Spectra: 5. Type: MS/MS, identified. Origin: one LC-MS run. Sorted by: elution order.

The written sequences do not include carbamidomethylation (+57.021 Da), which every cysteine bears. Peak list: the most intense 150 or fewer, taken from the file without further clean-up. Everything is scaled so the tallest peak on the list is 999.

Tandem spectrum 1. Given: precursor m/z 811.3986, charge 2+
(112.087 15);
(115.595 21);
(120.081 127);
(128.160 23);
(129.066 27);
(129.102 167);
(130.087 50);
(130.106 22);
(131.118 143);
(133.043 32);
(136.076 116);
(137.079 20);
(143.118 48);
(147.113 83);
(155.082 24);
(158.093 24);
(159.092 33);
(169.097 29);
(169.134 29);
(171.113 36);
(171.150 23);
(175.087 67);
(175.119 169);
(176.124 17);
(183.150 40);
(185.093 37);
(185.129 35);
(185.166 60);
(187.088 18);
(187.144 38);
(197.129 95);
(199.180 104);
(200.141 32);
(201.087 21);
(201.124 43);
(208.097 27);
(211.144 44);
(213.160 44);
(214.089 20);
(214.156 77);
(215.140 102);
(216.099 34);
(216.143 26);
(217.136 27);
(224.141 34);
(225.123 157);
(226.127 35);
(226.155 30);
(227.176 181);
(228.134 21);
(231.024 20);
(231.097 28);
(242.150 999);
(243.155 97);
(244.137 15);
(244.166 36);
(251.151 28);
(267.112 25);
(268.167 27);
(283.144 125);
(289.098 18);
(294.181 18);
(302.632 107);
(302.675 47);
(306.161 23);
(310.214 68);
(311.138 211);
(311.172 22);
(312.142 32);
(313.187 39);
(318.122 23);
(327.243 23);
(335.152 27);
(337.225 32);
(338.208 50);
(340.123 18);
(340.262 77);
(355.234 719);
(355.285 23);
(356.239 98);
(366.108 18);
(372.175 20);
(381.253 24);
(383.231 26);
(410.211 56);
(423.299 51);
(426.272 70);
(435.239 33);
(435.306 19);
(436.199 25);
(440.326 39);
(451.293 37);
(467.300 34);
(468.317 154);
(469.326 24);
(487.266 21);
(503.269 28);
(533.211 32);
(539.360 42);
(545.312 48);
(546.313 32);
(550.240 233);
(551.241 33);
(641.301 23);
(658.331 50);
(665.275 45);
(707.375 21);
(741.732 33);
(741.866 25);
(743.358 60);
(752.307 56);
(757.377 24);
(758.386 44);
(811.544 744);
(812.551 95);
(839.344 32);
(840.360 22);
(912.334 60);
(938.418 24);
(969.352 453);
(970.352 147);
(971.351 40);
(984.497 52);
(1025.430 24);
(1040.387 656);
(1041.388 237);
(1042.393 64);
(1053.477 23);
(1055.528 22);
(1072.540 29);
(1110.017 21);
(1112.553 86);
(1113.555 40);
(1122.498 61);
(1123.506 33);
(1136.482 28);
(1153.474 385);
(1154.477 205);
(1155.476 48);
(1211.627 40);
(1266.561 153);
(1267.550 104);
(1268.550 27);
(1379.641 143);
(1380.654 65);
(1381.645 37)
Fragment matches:
175.119: y1 +R
335.152: y2 +C
436.199: y3 +T
550.240: y4 +N
665.275: y5 +D
752.307: y6 +S
912.334: y7 +C
969.352: y8 +G
1040.387: y9 +A
1153.474: y10 +I
1266.561: y11 +L
1379.641: y12 +L
242.150: b2 +IQ
355.234: b3 +L
468.317: b4 +L
158.093: y1-NH3
318.122: y2-NH3
533.211: y4-NH3
224.141: b2-H2O
225.123: b2-NH3
337.225: b3-H2O
338.208: b3-NH3
451.293: b4-NH3
214.156: a2
327.243: a3
440.326: a4
129.066: internal-AG
185.129: internal-IA
199.180: internal-LL-CO
216.099: internal-NT
227.176: internal-LL
289.098: internal-AGC
340.262: internal-LLI
112.087: R-NH3 immonium
133.043: C(cam) immonium
176.124: y1 isotope
226.127: b2-NH3 isotope
243.155: b2 isotope
356.239: b3 isotope
551.241: y4 isotope
970.352: y8 isotope
971.351: y8 2nd isotope
1041.388: y9 isotope
1042.393: y9 2nd isotope
1154.477: y10 isotope
1155.476: y10 2nd isotope
1380.654: y12 isotope
Shortlist:
- IQLLIAGCSDNTCR as its M+1 isotope (prob. 99%)
Chemical formula: C65H113N21O23S2
Calculated monoisotopic mass: 1619.7760 Da
Bond coverage: 12 of 13
Source protein: T-cell immunomodulatory protein (tip, S0ERX7)
Residues: 254-267

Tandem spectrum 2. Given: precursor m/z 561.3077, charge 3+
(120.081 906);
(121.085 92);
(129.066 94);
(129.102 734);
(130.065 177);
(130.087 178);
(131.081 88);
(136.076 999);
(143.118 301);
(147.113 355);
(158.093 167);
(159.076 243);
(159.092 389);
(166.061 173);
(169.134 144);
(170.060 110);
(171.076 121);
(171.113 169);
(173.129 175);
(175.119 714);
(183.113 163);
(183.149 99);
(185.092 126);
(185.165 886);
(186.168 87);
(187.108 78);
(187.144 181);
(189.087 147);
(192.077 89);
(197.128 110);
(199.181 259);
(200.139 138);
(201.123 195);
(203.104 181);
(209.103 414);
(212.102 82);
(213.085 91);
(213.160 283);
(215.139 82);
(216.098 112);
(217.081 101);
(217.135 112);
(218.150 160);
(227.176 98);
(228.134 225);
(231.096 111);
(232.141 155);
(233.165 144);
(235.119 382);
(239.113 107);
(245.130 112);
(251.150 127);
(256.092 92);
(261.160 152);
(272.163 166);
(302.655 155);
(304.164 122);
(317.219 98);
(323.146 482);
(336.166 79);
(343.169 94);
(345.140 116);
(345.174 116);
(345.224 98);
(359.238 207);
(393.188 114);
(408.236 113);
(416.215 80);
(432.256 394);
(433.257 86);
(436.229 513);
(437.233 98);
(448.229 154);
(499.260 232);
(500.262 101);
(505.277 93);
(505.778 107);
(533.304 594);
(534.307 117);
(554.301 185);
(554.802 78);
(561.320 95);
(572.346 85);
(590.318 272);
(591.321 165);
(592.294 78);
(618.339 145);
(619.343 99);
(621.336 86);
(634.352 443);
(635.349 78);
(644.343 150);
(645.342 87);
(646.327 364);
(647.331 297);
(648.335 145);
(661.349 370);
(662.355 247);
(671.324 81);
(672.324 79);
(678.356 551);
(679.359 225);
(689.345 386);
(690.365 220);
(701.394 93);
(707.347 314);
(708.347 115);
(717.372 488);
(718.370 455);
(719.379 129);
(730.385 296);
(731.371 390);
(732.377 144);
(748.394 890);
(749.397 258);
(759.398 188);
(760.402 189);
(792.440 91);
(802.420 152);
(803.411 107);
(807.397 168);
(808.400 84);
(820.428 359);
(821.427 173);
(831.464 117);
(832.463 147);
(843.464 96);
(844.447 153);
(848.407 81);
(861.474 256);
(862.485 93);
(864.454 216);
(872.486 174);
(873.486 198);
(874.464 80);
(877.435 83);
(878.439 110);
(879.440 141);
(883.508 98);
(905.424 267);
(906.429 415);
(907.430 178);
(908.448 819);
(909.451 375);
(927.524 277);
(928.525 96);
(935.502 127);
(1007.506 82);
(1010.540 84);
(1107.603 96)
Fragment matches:
175.119: y1 +R
232.141: y2 +G
345.224: y3 +L
432.256: y4 +S
533.304: y5 +T
634.352: y6 +T
748.394: y7 +N
861.474: y8 +L
209.103: b2 +AH
323.146: b3 +N
436.229: b4 +L
707.347: b7 +PSS
820.428: b8 +L
158.093: y1-NH3
730.385: y7-H2O
731.371: y7-NH3
843.464: y8-H2O
844.447: y8-NH3
345.174: b7-H2O++
802.420: b8-H2O
803.411: b8-NH3
408.236: a4
792.440: a8
433.257: y4 isotope
437.233: b4 isotope
534.307: y5 isotope
708.347: b7 isotope
732.377: y7-NH3 isotope
749.397: y7 isotope
821.427: b8 isotope
862.485: y8 isotope
Shortlist:
- AHNLPSSLLNTTSLGR as its M+1 isotope (prob. 99%)
Chemical formula: C71H121N23O24
Calculated monoisotopic mass: 1679.8955 Da
Bond coverage: 12 of 15
Source protein: Leucine rich repeat (EmuJ_000988700, A0A068YC90)
Residues: 972-987

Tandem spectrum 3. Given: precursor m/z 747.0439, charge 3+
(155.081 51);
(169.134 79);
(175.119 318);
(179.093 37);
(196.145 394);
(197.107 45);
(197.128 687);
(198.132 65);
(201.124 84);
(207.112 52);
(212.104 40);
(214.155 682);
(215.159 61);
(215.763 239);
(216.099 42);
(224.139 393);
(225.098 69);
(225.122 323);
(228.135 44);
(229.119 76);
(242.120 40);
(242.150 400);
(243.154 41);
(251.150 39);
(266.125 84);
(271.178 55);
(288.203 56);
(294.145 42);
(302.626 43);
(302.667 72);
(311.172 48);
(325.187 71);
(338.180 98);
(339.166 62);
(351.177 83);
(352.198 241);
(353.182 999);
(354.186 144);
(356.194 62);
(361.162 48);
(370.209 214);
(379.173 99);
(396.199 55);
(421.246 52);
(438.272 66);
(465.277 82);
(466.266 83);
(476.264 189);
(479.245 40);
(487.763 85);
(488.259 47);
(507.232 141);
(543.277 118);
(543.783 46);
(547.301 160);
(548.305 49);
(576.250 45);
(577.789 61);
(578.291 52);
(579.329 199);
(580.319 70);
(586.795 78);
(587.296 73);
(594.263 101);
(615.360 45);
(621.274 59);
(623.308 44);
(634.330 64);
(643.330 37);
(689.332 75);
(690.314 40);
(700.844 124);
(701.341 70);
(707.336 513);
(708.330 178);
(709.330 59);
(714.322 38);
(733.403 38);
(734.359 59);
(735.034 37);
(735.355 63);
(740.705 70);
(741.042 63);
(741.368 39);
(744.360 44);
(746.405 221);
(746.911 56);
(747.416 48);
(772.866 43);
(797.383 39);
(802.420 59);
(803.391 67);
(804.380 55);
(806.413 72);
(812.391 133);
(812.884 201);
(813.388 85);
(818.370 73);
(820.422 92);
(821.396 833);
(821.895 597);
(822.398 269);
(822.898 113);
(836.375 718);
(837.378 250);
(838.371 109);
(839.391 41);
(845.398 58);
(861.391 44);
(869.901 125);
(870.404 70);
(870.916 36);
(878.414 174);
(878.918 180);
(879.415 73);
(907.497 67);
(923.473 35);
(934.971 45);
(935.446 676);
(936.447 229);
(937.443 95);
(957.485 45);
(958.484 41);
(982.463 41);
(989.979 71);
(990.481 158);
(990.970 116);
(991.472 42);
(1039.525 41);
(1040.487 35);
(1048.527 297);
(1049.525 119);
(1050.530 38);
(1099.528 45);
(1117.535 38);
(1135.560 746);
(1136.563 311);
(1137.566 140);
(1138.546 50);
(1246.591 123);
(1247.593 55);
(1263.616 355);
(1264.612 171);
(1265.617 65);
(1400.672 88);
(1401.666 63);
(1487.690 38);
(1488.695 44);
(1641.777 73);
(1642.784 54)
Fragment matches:
175.119: y1 +R
288.203: y2 +I
476.264: y4 +GM
547.301: y5 +A
707.336: y6 +C
836.375: y7 +E
935.446: y8 +V
1048.527: y9 +L
1135.560: y10 +S
1263.616: y11 +Q
1400.672: y12 +H
700.844: y12++
744.360: y13++ +S
772.866: y14++ +G
1641.777: y15 +P
821.396: y15++
878.414: y16++ +N
242.150: b2 +QL
370.209: b3 +Q
271.178: y2-NH3
690.314: y6-NH3
818.370: y7-H2O
1246.591: y11-NH3
623.308: y11-H2O++
735.355: y13-H2O++
812.391: y15-H2O++
812.884: y15-NH3++
869.901: y16-NH3++
989.979: y18-H2O++
990.481: y18-NH3++
224.139: b2-H2O
225.122: b2-NH3
352.198: b3-H2O
353.182: b3-NH3
465.277: b4-H2O
466.266: b4-NH3
579.329: b5-H2O
733.403: b7-H2O
820.422: b8-H2O
957.485: b9-H2O
479.245: b9-H2O++
543.277: b10-H2O++
586.795: b11-H2O++
643.330: b12-H2O++
214.155: a2
740.705: precursor-H2O+++
155.081: internal-PG
201.124: internal-SL
212.104: internal-NP
216.099: internal-QS
225.098: internal-SH
228.135: internal-IN
229.119: internal-VE
266.125: internal-HQ
325.187: internal-INP
356.194: internal-QIN
379.173: internal-PGSH
507.232: internal-PGSHQ
594.263: internal-PGSHQS
215.159: a2 isotope
243.154: b2 isotope
354.186: b3-NH3 isotope
543.783: b10-H2O++ isotope
548.305: y5 isotope
587.296: b11-H2O++ isotope
701.341: y12++ isotope
741.042: precursor-H2O+++ isotope
813.388: y15-NH3++ isotope
821.895: y15++ isotope
822.398: y15++ 2nd isotope
822.898: y15++ 3rd isotope
837.378: y7 isotope
870.404: y16-NH3++ isotope
878.918: y16++ isotope
879.415: y16++ 2nd isotope
936.447: y8 isotope
937.443: y8 2nd isotope
958.484: b9-H2O isotope
1049.525: y9 isotope
1050.530: y9 2nd isotope
1136.563: y10 isotope
1137.566: y10 2nd isotope
1247.593: y11-NH3 isotope
1264.612: y11 isotope
1265.617: y11 2nd isotope
1401.666: y12 isotope
1642.784: y15 isotope
Shortlist:
- QLQINPGSHQSLVECAGMIR as its M+1 isotope (prob. 99%)
Chemical formula: C93H156N30O30S2
Calculated monoisotopic mass: 2237.1045 Da
Bond coverage: 17 of 19
Source protein: Pseudouridine metabolizing bifunctional protein (EmuJ_001035600, A0A068YDK4)
Residues: 566-585

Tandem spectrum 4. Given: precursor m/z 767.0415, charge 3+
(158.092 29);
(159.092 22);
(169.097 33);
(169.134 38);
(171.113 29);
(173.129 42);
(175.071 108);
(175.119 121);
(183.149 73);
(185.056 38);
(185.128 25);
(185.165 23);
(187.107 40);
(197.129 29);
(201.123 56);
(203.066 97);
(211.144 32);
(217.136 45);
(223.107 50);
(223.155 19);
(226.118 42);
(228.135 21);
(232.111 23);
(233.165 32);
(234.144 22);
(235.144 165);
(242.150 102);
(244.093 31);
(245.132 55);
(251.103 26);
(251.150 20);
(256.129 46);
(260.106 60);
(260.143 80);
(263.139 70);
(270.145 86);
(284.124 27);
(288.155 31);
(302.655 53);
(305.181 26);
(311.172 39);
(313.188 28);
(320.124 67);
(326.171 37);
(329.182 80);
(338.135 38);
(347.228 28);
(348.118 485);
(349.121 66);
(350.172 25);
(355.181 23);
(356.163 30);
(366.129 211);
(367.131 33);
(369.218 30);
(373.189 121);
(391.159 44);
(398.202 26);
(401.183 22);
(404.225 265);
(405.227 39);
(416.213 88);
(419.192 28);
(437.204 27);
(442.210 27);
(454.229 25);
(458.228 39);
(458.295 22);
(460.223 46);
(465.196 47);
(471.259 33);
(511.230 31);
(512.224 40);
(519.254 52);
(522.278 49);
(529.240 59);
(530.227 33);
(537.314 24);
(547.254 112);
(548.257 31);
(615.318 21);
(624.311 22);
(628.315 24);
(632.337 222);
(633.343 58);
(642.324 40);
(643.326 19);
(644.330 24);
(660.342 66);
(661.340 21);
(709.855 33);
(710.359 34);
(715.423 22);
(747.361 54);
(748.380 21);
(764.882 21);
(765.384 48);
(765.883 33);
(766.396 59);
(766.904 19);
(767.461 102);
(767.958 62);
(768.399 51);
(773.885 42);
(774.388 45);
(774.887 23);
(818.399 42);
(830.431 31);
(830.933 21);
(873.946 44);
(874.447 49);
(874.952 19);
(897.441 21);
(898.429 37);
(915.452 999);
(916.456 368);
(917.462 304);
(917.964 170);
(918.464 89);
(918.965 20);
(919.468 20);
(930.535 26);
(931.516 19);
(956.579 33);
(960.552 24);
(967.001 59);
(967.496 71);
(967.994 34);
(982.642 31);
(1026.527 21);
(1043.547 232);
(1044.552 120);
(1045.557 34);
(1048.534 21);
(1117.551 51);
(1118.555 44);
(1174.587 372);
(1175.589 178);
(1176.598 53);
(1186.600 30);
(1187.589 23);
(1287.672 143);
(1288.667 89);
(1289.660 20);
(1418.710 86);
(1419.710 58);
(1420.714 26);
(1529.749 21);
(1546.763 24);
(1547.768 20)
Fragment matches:
175.119: y1 +R
404.225: y4 +SAA
519.254: y5 +D
632.337: y6 +L
747.361: y7 +D
818.399: y8 +A
915.452: y9 +P
458.228: y9++
1043.547: y10 +K
522.278: y10++
1174.587: y11 +M
1287.672: y12 +I
1418.710: y13 +M
709.855: y13++
1546.763: y14 +Q
773.885: y14++
830.431: y15++ +I
873.946: y16++ +S
967.001: y18++ +VS
1048.534: y19++ +Y
203.066: b2 +DS
366.129: b3 +Y
465.196: b4 +V
158.092: y1-NH3
897.441: y9-H2O
898.429: y9-NH3
1026.527: y10-NH3
1529.749: y14-NH3
764.882: y14-H2O++
185.056: b2-H2O
348.118: b3-H2O
175.071: a2
338.135: a3
437.204: a4
169.097: internal-PA
173.129: internal-SI-CO
187.107: internal-VS
201.123: internal-SI
217.136: internal-MI-CO
223.107: internal-SY-CO
232.111: internal-QM-CO
235.144: internal-YV-CO
242.150: internal-IQ
245.132: internal-MI
251.103: internal-SY
260.106: internal-QM
260.143: internal-MK
263.139: internal-YV
270.145: internal-SSI-H2O
284.124: internal-PAD
288.155: internal-SSI
311.172: internal-SIQ-H2O
329.182: internal-SIQ
350.172: internal-SYV
373.189: internal-IQM
416.213: internal-SSIQ
460.223: internal-SIQM
349.121: b3-H2O isotope
367.131: b3 isotope
405.227: y4 isotope
633.343: y6 isotope
710.359: y13++ isotope
765.384: y14-H2O++ isotope
765.883: y14-H2O++ 2nd isotope
774.388: y14++ isotope
774.887: y14++ 2nd isotope
830.933: y15++ isotope
874.447: y16++ isotope
874.952: y16++ 2nd isotope
916.456: y9 isotope
917.462: y9 2nd isotope
918.464: y9 3rd isotope
967.496: y18++ isotope
967.994: y18++ 2nd isotope
1044.552: y10 isotope
1045.557: y10 2nd isotope
1175.589: y11 isotope
1176.598: y11 2nd isotope
1288.667: y12 isotope
1289.660: y12 2nd isotope
1419.710: y13 isotope
1420.714: y13 2nd isotope
1547.768: y14 isotope
Shortlist:
- DSYVSSIQMIMKPADLDSAAR as its M+1 isotope (prob. 99%)
Chemical formula: C97H160N26O34S2
Calculated monoisotopic mass: 2297.1032 Da
Bond coverage: 17 of 20
Source protein: Betaine aldehyde dehydrogenase (EmuJ_000904200, A0A068YA49)
Residues: 222-242

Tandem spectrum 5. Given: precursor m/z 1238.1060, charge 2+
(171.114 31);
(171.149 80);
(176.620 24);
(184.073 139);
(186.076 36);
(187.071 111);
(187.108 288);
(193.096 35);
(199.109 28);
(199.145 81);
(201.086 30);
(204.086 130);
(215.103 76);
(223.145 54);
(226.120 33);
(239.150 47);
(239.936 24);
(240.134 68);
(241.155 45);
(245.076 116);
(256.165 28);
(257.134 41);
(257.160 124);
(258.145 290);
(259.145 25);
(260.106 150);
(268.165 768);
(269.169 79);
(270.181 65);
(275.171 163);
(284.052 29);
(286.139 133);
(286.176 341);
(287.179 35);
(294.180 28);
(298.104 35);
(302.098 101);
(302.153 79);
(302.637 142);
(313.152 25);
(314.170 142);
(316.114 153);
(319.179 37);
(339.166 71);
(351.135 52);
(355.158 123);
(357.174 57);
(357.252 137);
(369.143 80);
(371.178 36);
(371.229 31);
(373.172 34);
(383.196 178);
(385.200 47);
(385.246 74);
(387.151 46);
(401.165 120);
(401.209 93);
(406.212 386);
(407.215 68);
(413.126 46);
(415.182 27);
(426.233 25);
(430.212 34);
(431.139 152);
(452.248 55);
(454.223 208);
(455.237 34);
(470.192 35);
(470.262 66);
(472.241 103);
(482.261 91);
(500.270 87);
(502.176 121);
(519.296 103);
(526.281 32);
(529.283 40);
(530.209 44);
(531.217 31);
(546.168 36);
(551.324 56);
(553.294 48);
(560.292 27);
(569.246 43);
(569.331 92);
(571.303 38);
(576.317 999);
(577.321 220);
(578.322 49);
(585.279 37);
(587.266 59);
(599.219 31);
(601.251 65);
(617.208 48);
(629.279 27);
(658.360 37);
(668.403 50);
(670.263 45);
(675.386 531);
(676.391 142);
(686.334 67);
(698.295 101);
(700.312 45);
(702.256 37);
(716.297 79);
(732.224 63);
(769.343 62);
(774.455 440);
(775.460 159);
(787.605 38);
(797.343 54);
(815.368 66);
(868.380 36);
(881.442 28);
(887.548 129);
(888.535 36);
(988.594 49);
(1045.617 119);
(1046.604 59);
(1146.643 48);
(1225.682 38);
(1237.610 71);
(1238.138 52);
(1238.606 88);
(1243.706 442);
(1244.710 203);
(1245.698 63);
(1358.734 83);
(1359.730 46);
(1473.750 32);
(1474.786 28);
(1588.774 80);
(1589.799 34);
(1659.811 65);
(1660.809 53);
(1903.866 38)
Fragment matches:
275.171: y2 +QK
406.212: y3 +M
519.296: y4 +L
576.317: y5 +G
675.386: y6 +V
774.455: y7 +V
887.548: y8 +I
988.594: y9 +T
1045.617: y10 +G
1146.643: y11 +T
1243.706: y12 +P
1358.734: y13 +D
1473.750: y14 +D
1588.774: y15 +D
1659.811: y16 +A
187.108: b2 +VS
286.176: b3 +V
385.246: b4 +V
500.270: b5 +D
571.303: b6 +A
686.334: b7 +D
815.368: b8 +E
257.160: y2-H2O
258.145: y2-NH3
658.360: y6-NH3
1225.682: y12-H2O
268.165: b3-H2O
482.261: b5-H2O
553.294: b6-H2O
357.252: a4
171.114: internal-GL
171.149: internal-VV-CO
187.071: internal-DA
199.109: internal-PT
199.145: internal-VV
201.086: internal-EA
215.103: internal-VD
245.076: internal-DE
256.165: internal-VVG
260.106: internal-MQ
270.181: internal-VGL
286.139: internal-VDA
298.104: internal-ADE-H2O
302.098: internal-DAD
302.153: internal-GLM
314.170: internal-VVD
316.114: internal-ADE
357.174: internal-PTGT
371.229: internal-GTIV
387.151: internal-ADEA
401.165: internal-VDAD
430.212: internal-GLMQ
431.139: internal-DADE
470.262: internal-PTGTI
569.331: internal-PTGTIV
259.145: y2-NH3 isotope
269.169: b3-H2O isotope
287.179: b3 isotope
407.215: y3 isotope
577.321: y5 isotope
578.322: y5 2nd isotope
676.391: y6 isotope
775.460: y7 isotope
1244.710: y12 isotope
1359.730: y13 isotope
1660.809: y16 isotope
Shortlist:
- VSVVDADEADDDPTGTIVVGLMQK as its M+1 isotope (prob. 99%)
Chemical formula: C104H172N26O41S
Calculated monoisotopic mass: 2473.1894 Da
Bond coverage: 21 of 23
Source protein: Family C2 unassigned peptidase (C02 family) (EmuJ_000319100, A0A068XZA3)
Residues: 454-477

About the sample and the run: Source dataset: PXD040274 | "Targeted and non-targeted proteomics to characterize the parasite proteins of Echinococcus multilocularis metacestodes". The sample is from Echinococcus multilocularis. Proteins were cut into peptides with trypsin. The experiment used HCD for fragmentation.